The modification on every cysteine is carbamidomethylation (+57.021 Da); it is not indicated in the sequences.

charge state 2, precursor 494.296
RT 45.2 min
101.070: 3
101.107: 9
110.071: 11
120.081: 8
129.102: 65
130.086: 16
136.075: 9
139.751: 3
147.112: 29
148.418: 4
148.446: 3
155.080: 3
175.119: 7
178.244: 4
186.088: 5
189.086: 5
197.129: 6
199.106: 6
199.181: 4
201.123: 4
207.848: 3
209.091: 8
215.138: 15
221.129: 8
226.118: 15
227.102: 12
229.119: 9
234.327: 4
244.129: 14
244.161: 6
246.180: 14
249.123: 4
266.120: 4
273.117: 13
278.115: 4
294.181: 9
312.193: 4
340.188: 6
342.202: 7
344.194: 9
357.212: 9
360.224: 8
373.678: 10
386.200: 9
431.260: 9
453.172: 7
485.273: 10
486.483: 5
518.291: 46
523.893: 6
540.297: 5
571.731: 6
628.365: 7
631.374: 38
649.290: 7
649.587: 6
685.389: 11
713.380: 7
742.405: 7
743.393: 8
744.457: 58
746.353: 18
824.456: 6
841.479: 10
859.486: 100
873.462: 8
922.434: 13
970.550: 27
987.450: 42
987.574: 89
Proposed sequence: KDLLSANVK
Confidence: very high
Chemical formula: C43H78N12O14
Explained intensity: 64%
Protein: Malate dehydrogenase (g.25385, A0A1B6GDQ8)
Protein positions: 99-107
Observed mass: 986.577 Da
Peak identities: 101.107 a1; 129.102 y1-H2O; 130.086 y1-NH3; 147.112 y1; 186.088 internal AN; 201.123 internal LS; 226.118 b2-H2O; 227.102 b2-NH3; 229.119 internal DL; 244.129 b2; 246.180 y2; 273.117 internal SAN; 340.188 b3-NH3; 342.202 internal DLL; 357.212 b3; 360.224 y3; 386.200 internal LSAN; 431.260 y4; 518.291 y5; 540.297 b5-NH3; 628.365 b6; 631.374 y6; 742.405 b7; 744.457 y7; 824.456 b8-NH3; 841.479 b8; 859.486 y8; 987.574 p

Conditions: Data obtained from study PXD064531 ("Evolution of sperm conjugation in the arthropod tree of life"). The sample: organism: Lepyronia quadrangularis; material: spermatostyles (pooled from several males); extract: SDS-PAGE gel slice, in-gel tryptic digest; fraction: gel slice 4. Digestion enzyme: trypsin. Data acquired on Orbitrap Fusion Lumos.